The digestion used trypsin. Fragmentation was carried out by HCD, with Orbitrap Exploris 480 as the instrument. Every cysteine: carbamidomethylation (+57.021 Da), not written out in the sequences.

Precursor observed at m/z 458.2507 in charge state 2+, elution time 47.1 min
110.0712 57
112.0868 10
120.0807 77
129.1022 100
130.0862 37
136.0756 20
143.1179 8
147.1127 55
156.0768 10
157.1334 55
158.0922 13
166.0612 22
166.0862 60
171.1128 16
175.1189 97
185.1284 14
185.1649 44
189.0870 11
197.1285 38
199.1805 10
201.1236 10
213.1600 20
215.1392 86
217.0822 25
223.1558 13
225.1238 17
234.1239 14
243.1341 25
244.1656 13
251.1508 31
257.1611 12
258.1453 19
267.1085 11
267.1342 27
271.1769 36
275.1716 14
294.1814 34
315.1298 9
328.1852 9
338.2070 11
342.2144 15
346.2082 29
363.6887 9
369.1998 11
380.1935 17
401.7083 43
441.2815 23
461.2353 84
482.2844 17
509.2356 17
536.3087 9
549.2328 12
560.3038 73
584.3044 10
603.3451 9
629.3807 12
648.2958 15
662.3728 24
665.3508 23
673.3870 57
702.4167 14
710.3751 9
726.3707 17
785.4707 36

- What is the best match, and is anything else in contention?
  LHELEFK
Assignment confidence: 95%

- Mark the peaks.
  y1 147.1127 | y2 294.1814 | y4 536.3087 | y5 665.3508 | y6++ 401.7083 | b2 251.1508 | b3 380.1935 | y1-H2O 129.1022 | y1-NH3 130.0862 | a2 223.1558 | int. HELE 509.2356 | imm. H 110.0712 | imm. F 120.0807